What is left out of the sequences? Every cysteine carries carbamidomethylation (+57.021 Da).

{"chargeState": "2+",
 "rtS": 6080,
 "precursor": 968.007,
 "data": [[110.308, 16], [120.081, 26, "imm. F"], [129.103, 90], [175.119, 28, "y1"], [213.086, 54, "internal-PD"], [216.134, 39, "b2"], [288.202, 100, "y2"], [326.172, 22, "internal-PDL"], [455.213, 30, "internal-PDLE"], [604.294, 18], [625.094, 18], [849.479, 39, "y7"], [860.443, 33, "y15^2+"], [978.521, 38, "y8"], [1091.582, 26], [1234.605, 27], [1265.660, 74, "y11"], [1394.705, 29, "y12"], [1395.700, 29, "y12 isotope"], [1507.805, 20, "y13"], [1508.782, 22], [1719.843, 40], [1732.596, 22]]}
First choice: SKPDLESSLESLVFDLR (prob. 99%)
Modified residues: none | Chemical formula: C85H139N21O30 | Monoisotopic mass: 1933.9997 Da | Explained intensity: 67% | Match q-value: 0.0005 | Species: Homo sapiens | Residues whose order the peaks leave open: S1-K2, P3-D4, S7-L9, S11-D15

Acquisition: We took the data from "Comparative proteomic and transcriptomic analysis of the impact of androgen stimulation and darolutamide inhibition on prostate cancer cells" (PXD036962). Species of origin: Homo sapiens. The sample: strain: VCaP; material: prostate cancer cell line. enzyme=trypsin. Precursors were fragmented using HCD; instrument: Q Exactive Plus.